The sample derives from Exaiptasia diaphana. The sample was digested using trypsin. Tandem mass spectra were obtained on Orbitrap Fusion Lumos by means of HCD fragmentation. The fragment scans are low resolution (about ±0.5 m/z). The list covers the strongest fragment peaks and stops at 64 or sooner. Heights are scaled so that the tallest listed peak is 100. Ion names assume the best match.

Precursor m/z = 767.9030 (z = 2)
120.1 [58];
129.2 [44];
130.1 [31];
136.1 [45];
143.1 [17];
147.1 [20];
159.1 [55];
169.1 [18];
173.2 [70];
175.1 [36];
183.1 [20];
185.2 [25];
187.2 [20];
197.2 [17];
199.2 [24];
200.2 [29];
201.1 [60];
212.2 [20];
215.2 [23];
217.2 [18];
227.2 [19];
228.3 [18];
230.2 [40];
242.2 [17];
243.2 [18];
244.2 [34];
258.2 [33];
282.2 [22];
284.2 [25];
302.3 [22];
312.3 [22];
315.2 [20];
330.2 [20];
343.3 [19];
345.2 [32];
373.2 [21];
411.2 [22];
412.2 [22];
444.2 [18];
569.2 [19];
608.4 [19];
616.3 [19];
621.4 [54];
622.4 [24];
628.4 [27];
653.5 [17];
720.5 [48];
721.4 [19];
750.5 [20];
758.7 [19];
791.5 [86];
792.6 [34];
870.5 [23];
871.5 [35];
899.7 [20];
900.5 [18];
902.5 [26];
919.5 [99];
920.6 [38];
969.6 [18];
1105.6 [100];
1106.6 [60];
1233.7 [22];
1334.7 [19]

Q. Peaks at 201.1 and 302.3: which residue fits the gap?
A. The residue matching the gap of 101.2 is threonine (T), residue mass 101.0.

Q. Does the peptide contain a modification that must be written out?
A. No, none.

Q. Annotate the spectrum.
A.
m/z 175.1: y1 +R
m/z 345.2: y3 +GI
m/z 621.4: y5 +FE
m/z 720.5: y6 +V
m/z 791.5: y7 +A
m/z 919.5: y8 +Q
m/z 1105.6: y9 +W
m/z 1233.7: y10 +Q
m/z 1334.7: y11 +T
m/z 201.1: b2 +SL
m/z 302.3: b3 +T
m/z 616.3: b5 +QW
m/z 902.5: y8-17
m/z 183.1: b2-18
m/z 284.2: b3-18
m/z 412.2: b4-18
m/z 173.2: a2
m/z 120.1: immonium F
m/z 159.1: immonium W
m/z 622.4: y5 iso1
m/z 721.4: y6 iso1
m/z 792.6: y7 iso1
m/z 920.6: y8 iso1
m/z 1106.6: y9 iso1

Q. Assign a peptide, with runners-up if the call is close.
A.
- SLTQWQAVFEGIR, very strong, 99%

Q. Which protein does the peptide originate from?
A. MAM and LDL-receptor class A domain-containing protein 1-like (A0A913XHN7), residues 2241 to 2253.

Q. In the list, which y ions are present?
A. y1, y3, y5, y6, y7, y8, y9, y10 and y11.

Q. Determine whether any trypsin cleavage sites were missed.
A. No missed sites.

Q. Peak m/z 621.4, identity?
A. m/z 621.4 is due to y5, that is, the last 5 residues (FEGIR), charge 1+.